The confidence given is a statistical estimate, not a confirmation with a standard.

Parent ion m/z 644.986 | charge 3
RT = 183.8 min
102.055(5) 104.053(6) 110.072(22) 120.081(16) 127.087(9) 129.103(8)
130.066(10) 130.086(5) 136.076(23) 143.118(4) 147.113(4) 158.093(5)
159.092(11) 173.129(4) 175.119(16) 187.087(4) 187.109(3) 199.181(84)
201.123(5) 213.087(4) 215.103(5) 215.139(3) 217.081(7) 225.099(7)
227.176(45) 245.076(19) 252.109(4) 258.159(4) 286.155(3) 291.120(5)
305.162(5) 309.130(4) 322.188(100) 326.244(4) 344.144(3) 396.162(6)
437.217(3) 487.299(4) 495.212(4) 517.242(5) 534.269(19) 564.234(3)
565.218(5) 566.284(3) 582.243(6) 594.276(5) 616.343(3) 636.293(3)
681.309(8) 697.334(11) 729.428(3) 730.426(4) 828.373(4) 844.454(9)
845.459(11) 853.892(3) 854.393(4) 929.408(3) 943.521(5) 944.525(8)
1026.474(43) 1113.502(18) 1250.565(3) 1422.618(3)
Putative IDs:
#1 LIVWGNHSPTMYPDFR (prob. 99%)
Mods: none | Calculated mass: 1931.9352 Da | Share of listed intensity explained: 72% | Order not shown by the fragments: W4-N6, P9-T10
Peaks accounted for:
y2 322.19
a2 199.18
b2 227.18
y8 1026.47
imm(Y) 136.08
imm(H) 110.07
y4 534.27
y9 1113.50
imm(F) 120.08
y1 175.12
y5 697.33
imm(W) 159.09
HS internal 225.10
imm(M) 104.05
TMY internal 396.16
y4-NH3 517.24
y2-NH3 305.16
y1-NH3 158.09
WGNH internal 495.21
b3 326.24
PD internal 213.09
VW-CO internal 258.16
GNH internal 309.13
NH internal 252.11
y14 2+ M+1 854.39
y6 828.37
y14 2+ 853.89
VW internal 286.16
y3 437.22
y10 1250.57

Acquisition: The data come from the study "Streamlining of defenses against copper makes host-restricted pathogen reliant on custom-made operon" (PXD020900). The biological source of the sample is Bordetella bronchiseptica. The sample: material: cells; medium: Stainer-Scholte medium. Enzyme: trypsin. Run on Q Exactive.